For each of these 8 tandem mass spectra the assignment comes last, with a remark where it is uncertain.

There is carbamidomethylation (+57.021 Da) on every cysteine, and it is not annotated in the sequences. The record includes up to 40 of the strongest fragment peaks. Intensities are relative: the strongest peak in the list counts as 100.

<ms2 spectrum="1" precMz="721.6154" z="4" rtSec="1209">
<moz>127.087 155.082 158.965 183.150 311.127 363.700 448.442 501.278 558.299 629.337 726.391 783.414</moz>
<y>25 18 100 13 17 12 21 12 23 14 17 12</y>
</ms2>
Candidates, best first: {"GLTGPIGPP[+15.9949]GPAGAP[+15.9949]GDKGETGPSGPAGPTGAR": "very weak, 25%", "another sequence or form": "moderate, 75%"}
Annotation: 363.700 -> y8++; 501.278 -> y5; 558.299 -> y6; 629.337 -> y7; 726.391 -> y8; 783.414 -> y9

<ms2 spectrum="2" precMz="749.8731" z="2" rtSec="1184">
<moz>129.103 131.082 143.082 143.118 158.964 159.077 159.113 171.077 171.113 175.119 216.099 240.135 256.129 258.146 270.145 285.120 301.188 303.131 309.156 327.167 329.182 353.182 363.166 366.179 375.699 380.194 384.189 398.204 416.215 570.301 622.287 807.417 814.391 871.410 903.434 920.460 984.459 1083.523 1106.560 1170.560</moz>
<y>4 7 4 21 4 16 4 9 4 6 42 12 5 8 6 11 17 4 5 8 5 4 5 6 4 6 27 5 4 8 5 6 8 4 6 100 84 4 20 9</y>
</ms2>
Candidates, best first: {"SAGISVP[+15.9949]GPM[+15.9949]GPSGPR": "weak, 45%", "SAGISVP[+15.9949]GP[+15.9949]MGPSGPR": "very weak, 25%", "another sequence or form": "very weak, 30%"}
The doubt is over which residue is modified.
Annotation (best match): 131.082 -> a2; 159.077 -> b2; 175.119 -> y1; 216.099 -> b3; 240.135 -> internal-GIS-H2O; 258.146 -> internal-GIS; 270.145 -> internal-VP[+15.9949]G; 301.188 -> a4; 329.182 -> b4; 398.204 -> b5-H2O; 416.215 -> b5; 570.301 -> y6; 807.417 -> y9-CH4SO; 814.391 -> y8; 871.410 -> y9; 920.460 -> y10-CH4SO; 984.459 -> y10; 1083.523 -> b12; 1106.560 -> y12-CH4SO; 1170.560 -> b13

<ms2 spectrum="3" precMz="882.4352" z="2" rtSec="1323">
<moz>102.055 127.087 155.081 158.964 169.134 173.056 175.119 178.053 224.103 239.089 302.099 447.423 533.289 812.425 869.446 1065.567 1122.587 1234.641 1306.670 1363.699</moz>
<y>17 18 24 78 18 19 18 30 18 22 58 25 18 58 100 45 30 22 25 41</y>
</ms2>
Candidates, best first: {"DGEVGPSGPVGPP[+15.9949]GLAGER": "moderate, 70%", "another sequence or form": "very weak, 30%"}
Annotation: 102.055 -> imm(E); 127.087 -> internal-GP-CO; 155.081 -> internal-GP; 173.056 -> b2; 175.119 -> y1; 302.099 -> b3; 533.289 -> y11++; 812.425 -> y8; 869.446 -> y9; 1065.567 -> y11; 1122.587 -> y12; 1306.670 -> y14; 1363.699 -> y15

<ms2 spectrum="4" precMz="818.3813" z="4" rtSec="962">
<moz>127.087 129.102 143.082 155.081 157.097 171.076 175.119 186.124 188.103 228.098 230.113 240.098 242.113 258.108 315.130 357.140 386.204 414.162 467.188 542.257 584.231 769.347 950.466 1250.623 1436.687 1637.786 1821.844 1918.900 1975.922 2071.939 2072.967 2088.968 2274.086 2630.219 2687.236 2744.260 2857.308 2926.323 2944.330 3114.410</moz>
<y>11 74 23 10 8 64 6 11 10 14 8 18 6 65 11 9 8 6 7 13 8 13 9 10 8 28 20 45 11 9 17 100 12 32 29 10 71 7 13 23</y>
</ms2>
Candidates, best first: {"GVP[+15.9949]GSP[+15.9949]GGPGSDGKP[+15.9949]GPP[+15.9949]GSQGESGRP[+15.9949]GPPGPSGP[+15.9949]R": "very weak, 25%", "GVP[+15.9949]GSP[+15.9949]GGPGSDGKP[+15.9949]GP[+15.9949]PGSQGESGRP[+15.9949]GPP[+15.9949]GPSGPR": "very weak, 10%", "another sequence or form": "moderate, 65%"}
The doubt is over which residue is modified.
Annotation (best match): 127.087 -> internal-GP-CO; 129.102 -> a2; 143.082 -> internal-P[+15.9949]G-CO; 155.081 -> internal-GP; 157.097 -> b2; 171.076 -> internal-P[+15.9949]G; 175.119 -> y1; 186.124 -> internal-GK; 228.098 -> internal-P[+15.9949]GG; 240.098 -> internal-P[+15.9949]GS-H2O; 242.113 -> internal-PGS; 258.108 -> internal-P[+15.9949]GS; 315.130 -> internal-QGE; 357.140 -> internal-PGSD; 414.162 -> internal-PGSDG; 542.257 -> internal-PGSDGK; 950.466 -> y10; 1250.623 -> y13; 1436.687 -> y15; 1821.844 -> y19; 1918.900 -> y20; 1975.922 -> y21; 2071.939 -> y22-NH3; 2088.968 -> y22; 2274.086 -> y24; 2630.219 -> y28; 2687.236 -> y29; 2744.260 -> y30; 2857.308 -> y31; 2926.323 -> b33; 2944.330 -> y32; 3114.410 -> y34

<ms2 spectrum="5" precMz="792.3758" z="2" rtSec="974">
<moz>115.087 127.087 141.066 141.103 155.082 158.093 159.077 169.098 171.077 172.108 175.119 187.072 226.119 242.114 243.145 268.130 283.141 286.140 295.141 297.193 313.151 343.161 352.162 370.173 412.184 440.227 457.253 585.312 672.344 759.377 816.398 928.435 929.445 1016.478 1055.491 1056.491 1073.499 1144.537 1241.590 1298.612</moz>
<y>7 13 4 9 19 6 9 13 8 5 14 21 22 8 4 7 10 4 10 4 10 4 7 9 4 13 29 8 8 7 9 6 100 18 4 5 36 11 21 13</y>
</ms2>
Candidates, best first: {"GEVGPAGSP[+15.9949]GSSGAPGQR": "strong, 90%"}
Stretches of unproven order: G1-E2, G13-A14, P15-Q17
Annotation: 127.087 -> internal-GP-CO; 141.103 -> internal-PA-CO; 155.082 -> internal-GP; 158.093 -> y1-NH3; 159.077 -> a2; 169.098 -> internal-PA; 171.077 -> internal-P[+15.9949]G; 175.119 -> y1; 187.072 -> b2; 226.119 -> internal-GPA; 268.130 -> b3-H2O; 283.141 -> internal-PGQ; 286.140 -> b3; 313.151 -> internal-PAGS; 343.161 -> b4; 440.227 -> y4-NH3; 457.253 -> y4; 585.312 -> y6; 672.344 -> y7; 759.377 -> y8; 816.398 -> y9; 929.445 -> y10; 1016.478 -> y11; 1055.491 -> y12-H2O; 1056.491 -> y12-H2O isotope; 1073.499 -> y12; 1144.537 -> y13; 1241.590 -> y14; 1298.612 -> y15

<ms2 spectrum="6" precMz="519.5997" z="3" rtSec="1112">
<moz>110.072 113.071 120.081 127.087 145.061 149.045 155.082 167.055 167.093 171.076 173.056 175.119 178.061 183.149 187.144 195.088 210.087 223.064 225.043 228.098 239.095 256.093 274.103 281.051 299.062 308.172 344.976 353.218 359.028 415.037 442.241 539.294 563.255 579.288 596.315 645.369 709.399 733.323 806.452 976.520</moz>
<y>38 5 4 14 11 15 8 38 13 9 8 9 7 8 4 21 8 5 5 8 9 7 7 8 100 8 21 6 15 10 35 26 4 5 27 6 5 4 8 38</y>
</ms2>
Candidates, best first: {"DGTLGHP[+15.9949]GPIGPP[+15.9949]GPR": "moderate, 70%", "another sequence or form": "very weak, 30%"}
Annotation: 110.072 -> imm(H); 145.061 -> a2; 173.056 -> b2; 175.119 -> y1; 256.093 -> b3-H2O; 274.103 -> b3; 308.172 -> internal-LGH; 442.241 -> y4; 539.294 -> y5; 563.255 -> b6-H2O; 579.288 -> y6-NH3; 596.315 -> y6; 709.399 -> y7; 733.323 -> b8-H2O; 806.452 -> y8; 976.520 -> y10

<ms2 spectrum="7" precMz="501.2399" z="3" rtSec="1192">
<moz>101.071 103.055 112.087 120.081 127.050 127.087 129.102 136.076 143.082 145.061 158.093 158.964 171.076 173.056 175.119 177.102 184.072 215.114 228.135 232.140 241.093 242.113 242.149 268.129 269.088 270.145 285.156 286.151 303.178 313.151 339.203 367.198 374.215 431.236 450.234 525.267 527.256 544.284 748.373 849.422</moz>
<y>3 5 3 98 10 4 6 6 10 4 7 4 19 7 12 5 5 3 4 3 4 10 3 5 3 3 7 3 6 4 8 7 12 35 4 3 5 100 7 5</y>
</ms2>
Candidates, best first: {"GDGGPP[+15.9949]GVTGFP[+15.9949]GAAGR": "moderate, 70%", "another sequence or form": "very weak, 30%"}
Annotation: 112.087 -> imm(R-NH3); 120.081 -> imm(F); 143.082 -> internal-AA; 145.061 -> a2; 158.093 -> y1-NH3; 171.076 -> internal-P[+15.9949]G; 173.056 -> b2; 175.119 -> y1; 215.114 -> y2-NH3; 232.140 -> y2; 242.113 -> internal-P[+15.9949]GA; 268.129 -> internal-GPP[+15.9949]; 269.088 -> b4-H2O; 270.145 -> internal-P[+15.9949]GV; 286.151 -> y3-NH3; 303.178 -> y3; 313.151 -> internal-P[+15.9949]GAA; 367.198 -> internal-PP[+15.9949]GV; 374.215 -> y4; 431.236 -> y5; 525.267 -> internal-PP[+15.9949]GVTG; 527.256 -> y6-NH3; 544.284 -> y6; 748.373 -> y8; 849.422 -> y9

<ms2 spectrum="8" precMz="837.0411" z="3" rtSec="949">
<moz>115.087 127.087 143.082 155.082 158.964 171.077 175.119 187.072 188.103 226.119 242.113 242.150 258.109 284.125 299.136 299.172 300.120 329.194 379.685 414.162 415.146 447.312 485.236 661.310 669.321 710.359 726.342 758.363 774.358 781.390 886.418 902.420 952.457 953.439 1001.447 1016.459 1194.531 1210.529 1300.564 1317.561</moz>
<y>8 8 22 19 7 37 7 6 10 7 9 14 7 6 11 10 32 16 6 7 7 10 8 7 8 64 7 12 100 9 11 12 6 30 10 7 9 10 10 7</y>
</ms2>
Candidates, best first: {"GDAGP[+15.9949]AGPKGEP[+15.9949]GSPGENGAP[+15.9949]GQM[+15.9949]GPR": "very weak, 15%", "GDAGP[+15.9949]AGPKGEPGSP[+15.9949]GENGAP[+15.9949]GQM[+15.9949]GPR": "very weak, 10%", "another sequence or form": "moderate, 75%"}
The doubt is over which residue is modified.
Annotation (best match): 175.119 -> y1; 226.119 -> internal-AGP; 242.113 -> internal-AGP[+15.9949]; 258.109 -> internal-P[+15.9949]GS; 284.125 -> internal-PGE; 299.136 -> internal-P[+15.9949]GQ; 300.120 -> internal-GEP[+15.9949]; 329.194 -> y3; 414.162 -> b5; 661.310 -> y6; 710.359 -> y7-CH4SO; 774.358 -> y7; 902.420 -> y9; 952.457 -> y10-CH4SO; 953.439 -> b11; 1016.459 -> y10; 1210.529 -> b14

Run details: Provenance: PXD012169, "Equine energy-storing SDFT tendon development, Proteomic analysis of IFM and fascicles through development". Species: Equus caballus. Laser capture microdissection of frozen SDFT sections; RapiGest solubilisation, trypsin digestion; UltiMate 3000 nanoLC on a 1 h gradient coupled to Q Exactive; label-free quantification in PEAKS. The protease here was trypsin. The spectra were recorded on Q Exactive.